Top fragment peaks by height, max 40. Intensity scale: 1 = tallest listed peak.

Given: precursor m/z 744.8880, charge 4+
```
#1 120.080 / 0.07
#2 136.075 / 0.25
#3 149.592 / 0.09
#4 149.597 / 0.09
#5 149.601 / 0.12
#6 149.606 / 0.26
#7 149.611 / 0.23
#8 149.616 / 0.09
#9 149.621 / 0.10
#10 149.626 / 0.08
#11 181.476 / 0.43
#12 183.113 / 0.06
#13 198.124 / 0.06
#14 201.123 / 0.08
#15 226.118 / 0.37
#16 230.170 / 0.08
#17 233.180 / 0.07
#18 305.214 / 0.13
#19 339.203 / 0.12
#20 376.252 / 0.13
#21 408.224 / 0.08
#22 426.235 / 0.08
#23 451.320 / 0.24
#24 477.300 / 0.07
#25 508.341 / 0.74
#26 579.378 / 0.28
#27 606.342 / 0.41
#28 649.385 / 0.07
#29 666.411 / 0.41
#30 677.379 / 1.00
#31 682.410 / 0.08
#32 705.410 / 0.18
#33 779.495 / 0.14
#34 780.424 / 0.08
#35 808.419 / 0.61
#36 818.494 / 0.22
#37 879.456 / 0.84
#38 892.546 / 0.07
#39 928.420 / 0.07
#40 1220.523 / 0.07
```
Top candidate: [+304.2071]-ATEAMAPQLSLDNC[+57.0215]YEVLSAGK[+304.2071] [firm]
Mods: a TMTpro tag on the N-terminus, carbamidomethylation on C14 and a TMTpro tag on K22; Molecular formula: C116[13C]14H212N28[15N]4O42S2; Mass error: -0.0 ppm; Intensity explained: 71%; Bonds covered: 11 of 21; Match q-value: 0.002; Precursor neutral mass: 2975.523 Da; Stretches of unproven order: P7-V17
Ion assignments:
136.075  imm Y
183.113  internal LS-H2O
198.124  internal PQ-CO
201.123  internal LS
226.118  internal PQ
305.214  cleaved tag
339.203  internal PQL
376.252  b1
426.235  internal PQLS
451.320  y1
477.300  b2
508.341  y2
579.378  y3
606.342  b3
649.385  y4-NH3
666.411  y4
677.379  b4
779.495  y5
780.424  a5
808.419  b5
879.456  b6

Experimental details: Species in the dataset: Homo sapiens and Mus musculus. The enzyme used for digestion was trypsin. Fragmentation was carried out by HCD, with Orbitrap Eclipse as the instrument.